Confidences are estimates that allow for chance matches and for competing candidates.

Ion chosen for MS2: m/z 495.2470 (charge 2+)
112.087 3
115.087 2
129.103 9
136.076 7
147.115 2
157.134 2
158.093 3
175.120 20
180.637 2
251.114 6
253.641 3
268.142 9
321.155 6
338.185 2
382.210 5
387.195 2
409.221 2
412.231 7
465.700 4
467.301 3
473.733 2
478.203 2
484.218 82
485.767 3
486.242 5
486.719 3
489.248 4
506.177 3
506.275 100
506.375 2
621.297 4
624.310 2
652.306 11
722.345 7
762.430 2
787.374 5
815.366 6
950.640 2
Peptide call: (pyro)-QRTDPAYR
ID confidence: near certain, 99%
Modified residues: cyclisation to pyroglutamate on the N-terminus
Elemental formula: C42H64N14O14
Theoretical neutral mass: 988.4726 Da
Matched intensity: 83%
Measured neutral mass: 988.479 Da
Residues whose order the peaks leave open: Q1-R2
Fragment annotation:
m/z 175.120: y1
m/z 338.185: y2
m/z 409.221: y3
m/z 506.275: y4
m/z 253.641: y4^2
m/z 621.297: y5
m/z 722.345: y6
m/z 268.142: b2
m/z 484.218: b4
m/z 652.306: b6
m/z 815.366: b7
m/z 158.093: y1-NH3
m/z 321.155: y2-NH3
m/z 489.248: y4-NH3
m/z 251.114: b2-NH3
m/z 624.310: a6
m/z 787.374: a7
m/z 486.242: precursor-H2O^2
m/z 112.087: imm. R-NH3
m/z 136.076: imm. Y

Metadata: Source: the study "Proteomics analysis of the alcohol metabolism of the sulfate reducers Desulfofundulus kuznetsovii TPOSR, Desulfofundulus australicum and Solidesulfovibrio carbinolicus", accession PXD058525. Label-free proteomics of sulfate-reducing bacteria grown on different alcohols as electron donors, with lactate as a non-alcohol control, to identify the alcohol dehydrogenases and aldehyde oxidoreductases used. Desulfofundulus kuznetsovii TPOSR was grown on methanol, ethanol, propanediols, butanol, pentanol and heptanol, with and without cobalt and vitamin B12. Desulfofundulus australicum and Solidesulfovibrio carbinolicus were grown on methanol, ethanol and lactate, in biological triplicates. The sample: material: cells; genotype: wild type; treatment: electron donor: ethanol; dose: 20 mM; medium: sulfate basal medium with cobalt and vitamin B12; time: mid-exponential phase. Peptides were generated by digestion with trypsin. Acquisition: HCD on Orbitrap Exploris 480.